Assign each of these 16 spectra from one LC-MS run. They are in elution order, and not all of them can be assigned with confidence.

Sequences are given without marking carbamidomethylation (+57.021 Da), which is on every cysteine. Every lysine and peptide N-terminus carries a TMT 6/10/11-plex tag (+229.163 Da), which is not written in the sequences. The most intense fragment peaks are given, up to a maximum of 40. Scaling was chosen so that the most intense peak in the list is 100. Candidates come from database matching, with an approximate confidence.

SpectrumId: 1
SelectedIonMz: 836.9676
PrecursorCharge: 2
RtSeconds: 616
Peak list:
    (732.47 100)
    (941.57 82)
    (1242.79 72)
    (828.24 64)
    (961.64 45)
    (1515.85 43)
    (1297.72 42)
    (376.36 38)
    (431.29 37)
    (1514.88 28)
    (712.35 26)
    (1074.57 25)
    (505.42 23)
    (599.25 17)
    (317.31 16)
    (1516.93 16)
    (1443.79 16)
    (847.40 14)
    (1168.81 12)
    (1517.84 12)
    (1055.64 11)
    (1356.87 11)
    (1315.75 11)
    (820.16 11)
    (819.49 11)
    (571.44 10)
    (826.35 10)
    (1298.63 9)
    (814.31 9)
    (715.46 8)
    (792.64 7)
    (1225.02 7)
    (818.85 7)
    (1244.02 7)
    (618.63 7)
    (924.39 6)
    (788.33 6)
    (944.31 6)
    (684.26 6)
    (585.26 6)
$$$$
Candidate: SNPALNDNLEK
Estimated confidence: very strong, 99%
Runners-up: none
Ions assigned:
732.47  y4
941.57  b7
1242.79  y9
828.24  precursor-H2O^2+
961.64  y6
1297.72  b10
376.36  y1
431.29  b2
712.35  b5
1074.57  y7
505.42  y2
599.25  b4
317.31  b1
847.40  y5
1168.81  b9
1055.64  b8
1356.87  y10
571.44  a4
1298.63  b10 iso1
715.46  y4-NH3
618.63  y3
924.39  b7-NH3

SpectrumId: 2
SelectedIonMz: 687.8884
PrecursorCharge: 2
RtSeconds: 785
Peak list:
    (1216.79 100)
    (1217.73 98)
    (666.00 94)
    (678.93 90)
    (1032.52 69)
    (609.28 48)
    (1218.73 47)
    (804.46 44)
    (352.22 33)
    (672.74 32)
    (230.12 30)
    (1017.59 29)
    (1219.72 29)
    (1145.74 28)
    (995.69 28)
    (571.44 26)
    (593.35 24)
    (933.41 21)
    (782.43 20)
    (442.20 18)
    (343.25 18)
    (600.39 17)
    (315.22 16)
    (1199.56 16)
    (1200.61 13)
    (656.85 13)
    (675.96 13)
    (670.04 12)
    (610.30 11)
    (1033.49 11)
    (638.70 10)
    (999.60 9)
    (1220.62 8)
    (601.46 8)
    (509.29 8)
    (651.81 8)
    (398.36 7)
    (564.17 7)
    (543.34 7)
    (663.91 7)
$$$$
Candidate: IVEMSTSK and a sodium ion in place of a proton (+21.982 Da), position not fixed by the fragments
Estimated confidence: strong, 90%
Runners-up: none
Ions assigned:
678.93  precursor-H2O^2+
1032.52  y7
593.35  b3
933.41  y6
782.43  y5
442.20  b2
343.25  b1
315.22  a1
1033.49  y7 iso1
999.60  b7
564.17  y3

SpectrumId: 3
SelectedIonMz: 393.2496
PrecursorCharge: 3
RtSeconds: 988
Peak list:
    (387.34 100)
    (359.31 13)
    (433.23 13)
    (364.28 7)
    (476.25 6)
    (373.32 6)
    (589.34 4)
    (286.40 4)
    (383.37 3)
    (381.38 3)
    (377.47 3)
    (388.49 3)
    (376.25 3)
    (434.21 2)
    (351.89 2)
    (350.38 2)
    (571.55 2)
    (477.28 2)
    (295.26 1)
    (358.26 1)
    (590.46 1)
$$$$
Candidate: FVLSS(-h2o)GK
Estimated confidence: weak, 45%
Runners-up: FVLS(-h2o)SGK - weak, 45%
Same sequence; the site is what is uncertain.
Ions assigned under the best match:
387.34  precursor-H2O^3+
359.31  y1-NH3
433.23  y2
364.28  b5-H2O^2+
476.25  b2
373.32  b5^2+
376.25  y1
434.21  y2 iso1
351.89  y5^2+
477.28  b2 iso1

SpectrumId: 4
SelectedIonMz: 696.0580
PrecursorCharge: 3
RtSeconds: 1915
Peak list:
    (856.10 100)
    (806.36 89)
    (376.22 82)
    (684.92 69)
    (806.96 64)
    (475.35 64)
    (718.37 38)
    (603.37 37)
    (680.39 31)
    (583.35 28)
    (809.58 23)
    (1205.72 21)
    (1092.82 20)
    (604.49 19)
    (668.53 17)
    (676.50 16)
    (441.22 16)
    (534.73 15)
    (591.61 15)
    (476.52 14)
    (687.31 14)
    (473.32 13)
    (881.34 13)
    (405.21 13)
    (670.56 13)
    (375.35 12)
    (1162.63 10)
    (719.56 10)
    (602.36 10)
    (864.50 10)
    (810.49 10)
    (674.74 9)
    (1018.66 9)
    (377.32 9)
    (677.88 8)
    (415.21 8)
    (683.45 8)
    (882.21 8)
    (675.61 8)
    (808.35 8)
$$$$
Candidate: GQPAIIDGE(-h2o)LYNEVK
Estimated confidence: weak, 50%
Runners-up: GQPAIID(-h2o)GELYNEVK - weak, 40%
Same sequence; the site is what is uncertain.
Ions assigned under the best match:
856.10  b14^2+
806.36  b13^2+
376.22  y1
684.92  b11^2+
475.35  y2
718.37  y4
603.37  b10^2+
583.35  b4
809.58  b6
1205.72  b10
668.53  a5
441.22  y5^2+
476.52  y2 iso1
881.34  y5
1162.63  y8
719.56  y4 iso1
864.50  y5-NH3
810.49  b6 iso1
377.32  y1 iso1
415.21  b2
882.21  y5 iso1

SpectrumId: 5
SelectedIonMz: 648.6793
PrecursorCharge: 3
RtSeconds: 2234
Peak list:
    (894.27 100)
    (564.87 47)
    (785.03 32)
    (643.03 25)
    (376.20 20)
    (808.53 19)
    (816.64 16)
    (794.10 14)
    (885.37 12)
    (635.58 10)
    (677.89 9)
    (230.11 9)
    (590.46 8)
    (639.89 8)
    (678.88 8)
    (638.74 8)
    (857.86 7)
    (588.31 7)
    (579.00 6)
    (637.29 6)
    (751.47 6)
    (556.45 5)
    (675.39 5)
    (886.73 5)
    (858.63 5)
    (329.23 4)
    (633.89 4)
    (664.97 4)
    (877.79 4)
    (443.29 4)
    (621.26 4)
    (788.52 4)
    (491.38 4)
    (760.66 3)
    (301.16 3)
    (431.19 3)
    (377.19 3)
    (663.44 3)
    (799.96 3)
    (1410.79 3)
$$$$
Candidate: no reliable match

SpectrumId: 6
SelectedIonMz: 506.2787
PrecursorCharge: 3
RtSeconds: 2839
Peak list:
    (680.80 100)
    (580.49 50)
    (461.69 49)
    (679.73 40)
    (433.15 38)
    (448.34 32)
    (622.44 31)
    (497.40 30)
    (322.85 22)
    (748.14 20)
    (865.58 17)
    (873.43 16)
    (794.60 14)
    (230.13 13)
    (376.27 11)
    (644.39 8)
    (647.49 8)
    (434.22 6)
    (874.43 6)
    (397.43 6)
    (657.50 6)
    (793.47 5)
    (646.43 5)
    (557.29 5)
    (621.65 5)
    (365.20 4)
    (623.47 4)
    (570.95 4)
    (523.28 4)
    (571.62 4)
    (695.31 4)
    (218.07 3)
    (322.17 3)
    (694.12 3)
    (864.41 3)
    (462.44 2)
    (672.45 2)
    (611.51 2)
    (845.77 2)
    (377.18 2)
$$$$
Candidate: no confident match

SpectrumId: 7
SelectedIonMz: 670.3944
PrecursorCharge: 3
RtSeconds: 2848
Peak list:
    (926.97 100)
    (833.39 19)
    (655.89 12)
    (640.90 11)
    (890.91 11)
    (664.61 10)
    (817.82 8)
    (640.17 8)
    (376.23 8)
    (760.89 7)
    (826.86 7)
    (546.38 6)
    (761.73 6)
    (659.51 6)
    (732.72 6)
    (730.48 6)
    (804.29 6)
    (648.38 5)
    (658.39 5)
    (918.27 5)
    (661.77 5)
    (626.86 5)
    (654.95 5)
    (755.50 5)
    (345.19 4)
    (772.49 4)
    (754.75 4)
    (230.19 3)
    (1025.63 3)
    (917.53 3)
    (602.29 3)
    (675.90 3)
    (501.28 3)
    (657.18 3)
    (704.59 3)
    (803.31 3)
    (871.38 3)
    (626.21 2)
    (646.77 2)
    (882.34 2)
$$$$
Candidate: DGVTVAVISGEALGIK, carrying a sodium ion in place of a proton (+21.982 Da) at an undetermined site
Estimated confidence: strong, 90%
Runners-up: none
Ions assigned:
833.39  y15^2+
664.61  precursor-H2O^3+
817.82  b15^2+
376.23  y1
760.89  b14^2+
546.38  y3
659.51  y4
730.48  y5
654.95  y11^2+
345.19  b1
772.49  b6
1025.63  y8
602.29  b4
675.90  b12^2+
501.28  b3
704.59  y12^2+
871.38  b7

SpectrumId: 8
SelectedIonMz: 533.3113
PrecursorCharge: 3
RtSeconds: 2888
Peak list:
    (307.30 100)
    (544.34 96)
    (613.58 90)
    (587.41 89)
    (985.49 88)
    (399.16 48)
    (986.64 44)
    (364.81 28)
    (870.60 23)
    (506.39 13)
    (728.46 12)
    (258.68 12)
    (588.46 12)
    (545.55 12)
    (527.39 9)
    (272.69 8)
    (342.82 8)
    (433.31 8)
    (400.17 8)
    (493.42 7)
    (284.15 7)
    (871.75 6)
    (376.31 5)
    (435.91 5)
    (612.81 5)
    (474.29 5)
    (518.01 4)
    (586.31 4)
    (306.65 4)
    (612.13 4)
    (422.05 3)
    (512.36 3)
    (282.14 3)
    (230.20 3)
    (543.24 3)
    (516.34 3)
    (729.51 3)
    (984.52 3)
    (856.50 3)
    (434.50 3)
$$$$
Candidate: IMLPWDPT(-h2o)GK
Estimated confidence: strong, 90%
Runners-up: none
Ions assigned:
307.30  y4^2+
613.58  y4
587.41  b3
985.49  b6
986.64  b6 iso1
364.81  y5^2+
870.60  b5
506.39  y7^2+
728.46  y5
258.68  y3^2+
588.46  b3 iso1
527.39  precursor-H2O^3+
342.82  b4^2+
433.31  y2
493.42  b6^2+
871.75  b5 iso1
376.31  y1
435.91  b5^2+
474.29  b2
516.34  y3
729.51  y5 iso1
434.50  y2 iso1

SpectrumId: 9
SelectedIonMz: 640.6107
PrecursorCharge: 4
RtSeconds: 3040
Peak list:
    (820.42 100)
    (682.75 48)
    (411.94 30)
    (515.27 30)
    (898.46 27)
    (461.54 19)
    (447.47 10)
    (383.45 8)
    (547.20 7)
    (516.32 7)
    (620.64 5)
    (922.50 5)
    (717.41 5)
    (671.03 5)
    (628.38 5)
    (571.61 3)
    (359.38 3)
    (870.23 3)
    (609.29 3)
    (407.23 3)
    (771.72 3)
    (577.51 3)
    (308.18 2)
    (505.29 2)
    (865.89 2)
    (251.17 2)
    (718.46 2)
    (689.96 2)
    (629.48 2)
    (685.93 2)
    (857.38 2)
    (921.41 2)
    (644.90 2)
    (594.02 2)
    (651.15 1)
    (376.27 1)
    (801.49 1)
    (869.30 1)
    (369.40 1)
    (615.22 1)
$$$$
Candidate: no confident match

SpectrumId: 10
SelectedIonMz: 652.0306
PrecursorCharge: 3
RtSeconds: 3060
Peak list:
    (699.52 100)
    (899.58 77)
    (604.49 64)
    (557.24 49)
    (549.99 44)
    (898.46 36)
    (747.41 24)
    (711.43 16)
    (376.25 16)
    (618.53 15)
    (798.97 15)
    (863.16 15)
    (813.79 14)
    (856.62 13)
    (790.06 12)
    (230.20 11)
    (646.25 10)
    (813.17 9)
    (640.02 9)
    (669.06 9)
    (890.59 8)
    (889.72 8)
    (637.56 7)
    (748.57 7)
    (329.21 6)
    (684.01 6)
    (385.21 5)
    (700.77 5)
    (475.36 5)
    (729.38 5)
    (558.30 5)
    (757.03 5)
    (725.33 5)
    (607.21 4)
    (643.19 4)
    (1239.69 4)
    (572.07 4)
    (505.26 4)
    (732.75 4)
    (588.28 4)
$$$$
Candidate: VIDGLETLDELEK plus a sodium ion in place of a proton (+21.982 Da), site not determined
Estimated confidence: strong, 90%
Runners-up: none
Ions assigned:
699.52  y10^2+
604.49  b9^2+
557.24  b3
549.99  y7^2+
747.41  y4
376.25  y1
618.53  y3
813.79  y12^2+
856.62  b6
790.06  b12^2+
646.25  precursor-H2O^3+
669.06  b10^2+
748.57  y4 iso1
329.21  b1
729.38  y4-H2O
558.30  b3 iso1
757.03  y11^2+
725.33  b11^2+
505.26  y2

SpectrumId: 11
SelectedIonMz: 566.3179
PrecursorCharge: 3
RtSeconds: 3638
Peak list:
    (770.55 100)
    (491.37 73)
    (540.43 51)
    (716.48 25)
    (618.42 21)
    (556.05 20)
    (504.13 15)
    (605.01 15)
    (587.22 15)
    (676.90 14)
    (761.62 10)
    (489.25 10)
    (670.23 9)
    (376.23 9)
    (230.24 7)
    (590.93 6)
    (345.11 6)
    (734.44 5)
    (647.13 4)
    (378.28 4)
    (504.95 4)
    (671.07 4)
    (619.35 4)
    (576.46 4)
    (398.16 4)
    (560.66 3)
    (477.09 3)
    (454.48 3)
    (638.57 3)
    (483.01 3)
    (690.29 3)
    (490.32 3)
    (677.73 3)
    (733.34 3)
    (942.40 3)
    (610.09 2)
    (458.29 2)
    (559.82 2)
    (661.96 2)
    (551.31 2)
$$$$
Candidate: DIEEIIDELK with a sodium ion in place of a proton (+21.982 Da); the site is not settled
Estimated confidence: strong, 90%
Runners-up: none
Ions assigned:
491.37  y6^2+
540.43  b7^2+
716.48  b4
618.42  y3
556.05  y7^2+
605.01  b8^2+
587.22  b3
676.90  y9^2+
489.25  y2
376.23  y1
345.11  b1
378.28  y4^2+
619.35  y3 iso1
490.32  y2 iso1
942.40  b6
458.29  b2

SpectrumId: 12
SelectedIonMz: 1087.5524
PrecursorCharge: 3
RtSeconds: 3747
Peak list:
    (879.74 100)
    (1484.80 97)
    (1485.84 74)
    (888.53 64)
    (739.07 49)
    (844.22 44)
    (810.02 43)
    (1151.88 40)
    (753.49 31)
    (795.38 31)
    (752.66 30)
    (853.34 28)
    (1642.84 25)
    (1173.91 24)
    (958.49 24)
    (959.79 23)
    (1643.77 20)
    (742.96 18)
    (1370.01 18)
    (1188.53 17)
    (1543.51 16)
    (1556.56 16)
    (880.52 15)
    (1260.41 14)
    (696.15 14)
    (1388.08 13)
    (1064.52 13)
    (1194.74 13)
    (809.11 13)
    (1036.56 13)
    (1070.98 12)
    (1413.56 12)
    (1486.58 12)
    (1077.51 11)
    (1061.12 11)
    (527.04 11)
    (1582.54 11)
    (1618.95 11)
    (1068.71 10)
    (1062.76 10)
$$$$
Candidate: YNFGGHGDCGPIISAPAQDDPILLSFIR at M+1
Estimated confidence: strong, 90%
Runners-up: none
Ions assigned:
879.74  b15-H2O^2+ or b15-NH3^2+
1484.80  y13
1485.84  y13 iso1
888.53  b15^2+
1151.88  b20^2+
752.66  b12^2+
853.34  b14^2+
1642.84  y15
958.49  y8
1643.77  y15 iso1
742.96  y13^2+
1370.01  b24^2+
1188.53  y10
1543.51  b27^2+
696.15  b11^2+
1036.56  b18^2+
1413.56  b25^2+
1486.58  b12-H2O or b26^2+
1077.51  b8

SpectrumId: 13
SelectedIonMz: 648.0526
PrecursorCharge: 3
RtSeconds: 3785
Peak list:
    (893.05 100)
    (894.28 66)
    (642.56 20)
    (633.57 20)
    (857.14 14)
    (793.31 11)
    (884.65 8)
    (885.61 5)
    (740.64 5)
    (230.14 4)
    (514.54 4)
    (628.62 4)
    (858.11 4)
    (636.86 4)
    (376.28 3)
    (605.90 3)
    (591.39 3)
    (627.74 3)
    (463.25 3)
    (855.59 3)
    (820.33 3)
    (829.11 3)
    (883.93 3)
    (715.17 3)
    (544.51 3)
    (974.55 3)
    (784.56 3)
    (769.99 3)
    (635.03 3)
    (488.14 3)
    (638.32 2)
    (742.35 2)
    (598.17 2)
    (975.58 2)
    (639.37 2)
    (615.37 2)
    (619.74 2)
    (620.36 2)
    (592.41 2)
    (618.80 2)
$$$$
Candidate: none found

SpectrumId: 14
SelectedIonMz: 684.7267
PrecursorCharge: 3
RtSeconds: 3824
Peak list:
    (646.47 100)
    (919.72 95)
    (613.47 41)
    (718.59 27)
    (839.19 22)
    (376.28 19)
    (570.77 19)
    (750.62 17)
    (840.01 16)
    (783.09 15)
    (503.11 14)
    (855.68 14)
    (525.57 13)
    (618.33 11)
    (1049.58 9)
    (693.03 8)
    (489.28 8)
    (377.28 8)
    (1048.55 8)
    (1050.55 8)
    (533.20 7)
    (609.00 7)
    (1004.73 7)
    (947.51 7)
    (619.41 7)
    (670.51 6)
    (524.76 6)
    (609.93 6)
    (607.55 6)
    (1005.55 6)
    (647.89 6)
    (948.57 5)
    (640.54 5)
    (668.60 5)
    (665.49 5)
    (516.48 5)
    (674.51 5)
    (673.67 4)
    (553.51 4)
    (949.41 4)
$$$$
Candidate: CLSMIITPAFAELK
Estimated confidence: strong, 90%
Runners-up: none
Ions assigned:
839.19  b13^2+
376.28  y1
503.11  y7^2+ or b2
618.33  y3
489.28  y2
1048.55  b7
609.00  b9^2+
1004.73  y7
947.51  b6
524.76  b7^2+
553.51  y8^2+

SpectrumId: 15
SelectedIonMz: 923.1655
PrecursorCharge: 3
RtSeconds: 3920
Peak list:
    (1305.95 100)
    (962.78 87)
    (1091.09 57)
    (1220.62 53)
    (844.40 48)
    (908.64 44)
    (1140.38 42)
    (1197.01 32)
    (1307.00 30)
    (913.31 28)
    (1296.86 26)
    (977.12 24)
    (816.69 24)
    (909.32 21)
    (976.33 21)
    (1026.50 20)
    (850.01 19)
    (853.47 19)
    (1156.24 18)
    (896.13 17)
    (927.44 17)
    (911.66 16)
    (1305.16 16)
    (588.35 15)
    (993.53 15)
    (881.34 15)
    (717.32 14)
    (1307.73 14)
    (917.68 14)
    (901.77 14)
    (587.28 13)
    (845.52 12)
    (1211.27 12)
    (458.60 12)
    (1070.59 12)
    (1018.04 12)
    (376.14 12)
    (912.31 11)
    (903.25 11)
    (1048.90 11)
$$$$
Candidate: VEEQEPELTSTPNFVVEVIK and a sodium ion in place of a proton (+21.982 Da), position not fixed by the fragments
Estimated confidence: weak, 40%
Runners-up: none
Ions assigned:
962.78  y15^2+
1220.62  y19^2+
844.40  b5
1140.38  b18^2+
1197.01  b19^2+
816.69  y5
853.47  b13^2+
927.44  b14^2+
588.35  y3
717.32  y4
587.28  b3
845.52  b5 iso1
1211.27  y19-H2O^2+
376.14  y1

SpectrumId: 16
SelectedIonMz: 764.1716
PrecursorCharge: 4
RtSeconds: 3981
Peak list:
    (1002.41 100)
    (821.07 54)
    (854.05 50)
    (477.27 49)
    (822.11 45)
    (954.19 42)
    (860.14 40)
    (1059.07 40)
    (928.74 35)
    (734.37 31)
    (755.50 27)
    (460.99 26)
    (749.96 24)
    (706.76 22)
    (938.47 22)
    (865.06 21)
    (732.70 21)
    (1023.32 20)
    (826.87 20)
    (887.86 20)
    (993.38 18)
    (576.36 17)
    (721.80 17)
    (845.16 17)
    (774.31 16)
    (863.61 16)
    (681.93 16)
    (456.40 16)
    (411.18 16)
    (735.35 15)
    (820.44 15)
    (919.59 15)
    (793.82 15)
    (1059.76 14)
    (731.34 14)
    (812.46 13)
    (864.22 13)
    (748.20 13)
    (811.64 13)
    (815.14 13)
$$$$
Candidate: LLPQGTVIFEDISIEHFEGTVTK with a sodium ion in place of a proton (+21.982 Da); the site is not settled
Estimated confidence: strong, 90%
Runners-up: none
Ions assigned:
1002.41  y15^2+
477.27  y2
954.19  b15^2+
928.74  y14^2+
734.37  y5
749.96  y11^2+
938.47  b7
576.36  y3
721.80  b11^2+
863.61  y6
456.40  b2
735.35  y5 iso1
919.59  y14-H2O^2+
864.22  y13^2+

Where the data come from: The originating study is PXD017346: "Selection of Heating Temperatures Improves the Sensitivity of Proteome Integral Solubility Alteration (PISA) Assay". Sample source (organism): Homo sapiens. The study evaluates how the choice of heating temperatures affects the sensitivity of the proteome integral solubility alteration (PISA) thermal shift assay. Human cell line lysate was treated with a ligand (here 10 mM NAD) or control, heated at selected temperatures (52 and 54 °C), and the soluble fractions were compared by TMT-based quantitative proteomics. Recorded for this sample: material: cell line lysate. Cleaved with trypsin. Fragmentation was carried out by CID, with Orbitrap Fusion as the instrument. Fragment tolerance: 0.5 m/z.